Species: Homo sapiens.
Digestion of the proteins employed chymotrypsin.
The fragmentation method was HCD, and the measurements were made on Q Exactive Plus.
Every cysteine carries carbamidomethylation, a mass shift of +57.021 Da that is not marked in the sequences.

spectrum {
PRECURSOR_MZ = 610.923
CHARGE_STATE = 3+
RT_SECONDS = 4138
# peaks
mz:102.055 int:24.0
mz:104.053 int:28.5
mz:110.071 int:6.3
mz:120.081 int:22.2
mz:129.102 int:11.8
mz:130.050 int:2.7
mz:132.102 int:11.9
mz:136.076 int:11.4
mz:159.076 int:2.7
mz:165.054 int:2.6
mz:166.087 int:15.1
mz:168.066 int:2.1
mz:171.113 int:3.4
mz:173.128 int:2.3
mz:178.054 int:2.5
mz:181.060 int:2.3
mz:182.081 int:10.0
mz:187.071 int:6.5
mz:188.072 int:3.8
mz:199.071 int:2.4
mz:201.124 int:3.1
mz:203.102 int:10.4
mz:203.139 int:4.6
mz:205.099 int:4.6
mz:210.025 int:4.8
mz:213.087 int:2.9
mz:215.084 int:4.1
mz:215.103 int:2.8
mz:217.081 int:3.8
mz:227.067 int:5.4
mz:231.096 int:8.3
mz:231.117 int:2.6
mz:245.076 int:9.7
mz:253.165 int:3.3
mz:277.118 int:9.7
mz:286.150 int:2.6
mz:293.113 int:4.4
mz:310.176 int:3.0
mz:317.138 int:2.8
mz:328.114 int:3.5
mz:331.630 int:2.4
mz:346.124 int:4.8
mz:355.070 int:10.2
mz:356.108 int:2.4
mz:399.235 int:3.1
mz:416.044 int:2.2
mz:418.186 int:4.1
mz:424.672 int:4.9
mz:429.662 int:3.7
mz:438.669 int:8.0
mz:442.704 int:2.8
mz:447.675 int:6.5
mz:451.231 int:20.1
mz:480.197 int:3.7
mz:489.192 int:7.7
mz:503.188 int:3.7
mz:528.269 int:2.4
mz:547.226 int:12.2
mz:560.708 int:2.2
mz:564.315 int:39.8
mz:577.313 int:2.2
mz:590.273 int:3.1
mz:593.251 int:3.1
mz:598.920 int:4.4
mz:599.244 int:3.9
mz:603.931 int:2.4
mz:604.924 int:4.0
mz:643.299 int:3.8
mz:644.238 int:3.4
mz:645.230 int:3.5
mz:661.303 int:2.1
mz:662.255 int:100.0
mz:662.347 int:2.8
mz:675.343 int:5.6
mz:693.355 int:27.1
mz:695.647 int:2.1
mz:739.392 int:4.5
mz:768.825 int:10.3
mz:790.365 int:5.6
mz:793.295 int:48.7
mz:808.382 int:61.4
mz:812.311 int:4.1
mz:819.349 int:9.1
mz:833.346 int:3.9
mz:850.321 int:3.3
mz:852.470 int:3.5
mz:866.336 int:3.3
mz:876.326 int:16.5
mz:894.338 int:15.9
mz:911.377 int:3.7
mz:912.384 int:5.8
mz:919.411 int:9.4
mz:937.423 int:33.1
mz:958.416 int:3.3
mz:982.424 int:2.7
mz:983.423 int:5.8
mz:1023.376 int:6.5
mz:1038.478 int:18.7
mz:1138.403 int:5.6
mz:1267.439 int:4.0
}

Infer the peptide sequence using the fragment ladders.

Precursor m/z 610.923 at 3+ works out to 1829.747 Da neutral mass.

y series, C-terminal end first, starting from the mass of water plus a proton (19.018):
y1 166.087: +147.069 = F
y3 451.231: +285.144 = perhaps E + R, or V + W (order unknown)
y4 564.315: +113.084 = L/I
y5 693.355: +129.040 = E
y6 808.382: +115.027 = D
y7 937.423: +129.041 = E
y8 1038.478: +101.055 = T
The whole peptide (MH+) lies 792.28 above the last y ion, matching an unread stretch

b ions, from the N-terminus, starting at a proton (1.007):
b2 317.138: +316.131 = perhaps C(+57.02) + R (order unknown)
b3 418.186: +101.048 = T
b4 547.226: +129.040 = E
b5 662.255: +115.029 = D
b6 793.295: +131.040 = M
b7 894.338: +101.043 = T
b8 1023.376: +129.038 = E
b9 1138.403: +115.027 = D
b10 1267.439: +129.036 = E

So far the sequence reads <gap 316.131>TEDMTEDEL<gap 285.144>F, with masses in place of the unread parts. Leu and Ile weigh the same, so both are written L.

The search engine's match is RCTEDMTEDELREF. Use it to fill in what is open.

316.131 = RC(+57.02) (calculated 316.132)
285.144 = RE (calculated 285.144)
Calculated mass 1829.756 Da; observed 1829.747 Da.

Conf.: 99%
Fragment ions:
166.09  y1 +F
451.23  y3 +RE
564.32  y4 +L
693.36  y5 +E
808.38  y6 +D
937.42  y7 +E
1038.48  y8 +T
317.14  b2 +RC
159.08  b2^2+
418.19  b3 +T
547.23  b4 +E
662.26  b5 +D
331.63  b5^2+
793.30  b6 +M
894.34  b7 +T
447.68  b7^2+
1023.38  b8 +E
1138.40  b9 +D
1267.44  b10 +E
768.83  b12^2+ +LR
833.35  b13^2+ +E
277.12  y2-H2O
675.34  y5-H2O
790.37  y6-H2O
919.41  y7-H2O
644.24  b5-H2O
645.23  b5-NH3
876.33  b7-H2O
438.67  b7-H2O^2+
503.19  b8-H2O^2+
560.71  b9-H2O^2+
604.92  precursor-H2O^3+
203.10  internal-TE-CO
213.09  internal-TE-H2O
217.08  internal-ED-CO
227.07  internal-ED-H2O
231.10  internal-TE
245.08  internal-ED
286.15  internal-RE
328.11  internal-TED-H2O
346.12  internal-TED
399.24  internal-ELR
102.06  imm(E)
104.05  imm(M)
120.08  imm(F)